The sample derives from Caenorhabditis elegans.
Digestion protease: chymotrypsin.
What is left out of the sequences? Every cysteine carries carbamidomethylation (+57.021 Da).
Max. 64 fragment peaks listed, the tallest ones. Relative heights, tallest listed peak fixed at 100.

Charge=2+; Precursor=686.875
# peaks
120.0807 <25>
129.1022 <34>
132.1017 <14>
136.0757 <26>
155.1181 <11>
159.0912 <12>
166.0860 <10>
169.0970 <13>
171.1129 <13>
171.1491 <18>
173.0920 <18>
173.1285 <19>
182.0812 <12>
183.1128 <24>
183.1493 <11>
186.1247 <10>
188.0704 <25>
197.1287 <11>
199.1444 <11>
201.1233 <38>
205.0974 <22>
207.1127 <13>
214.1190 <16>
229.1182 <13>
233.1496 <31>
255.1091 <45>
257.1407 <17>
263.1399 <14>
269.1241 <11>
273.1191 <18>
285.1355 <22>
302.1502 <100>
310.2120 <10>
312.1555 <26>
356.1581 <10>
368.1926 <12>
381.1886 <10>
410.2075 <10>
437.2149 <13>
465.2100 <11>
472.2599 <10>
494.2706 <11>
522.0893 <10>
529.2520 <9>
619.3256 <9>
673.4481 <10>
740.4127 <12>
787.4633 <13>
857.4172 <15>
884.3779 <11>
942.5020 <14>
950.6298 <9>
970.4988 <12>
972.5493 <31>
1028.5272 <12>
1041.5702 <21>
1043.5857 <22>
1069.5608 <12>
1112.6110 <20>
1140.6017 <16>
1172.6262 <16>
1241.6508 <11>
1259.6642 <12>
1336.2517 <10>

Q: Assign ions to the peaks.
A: 132.1017 (y_1 +L), 233.1496 (y_2 +T), 787.4633 (y_7), 972.5493 (y_9 +NA), 1043.5857 (y_10 +A), 1172.6262 (y_11 +E), 1259.6642 (y_12 +S), 201.1233 (b_2 +LS), 857.4172 (b_8), 970.4988 (b_9 +I), 1069.5608 (b_10 +V), 1140.6017 (b_11 +A), 1241.6508 (b_12 +T), 183.1128 (b_2-H2O), 312.1555 (b_3-H2O), 173.1285 (a_2), 942.5020 (a_9), 1041.5702 (a_10), 1112.6110 (a_11)

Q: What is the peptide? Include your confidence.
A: LSEANADRIVATL
Conf.: 0.99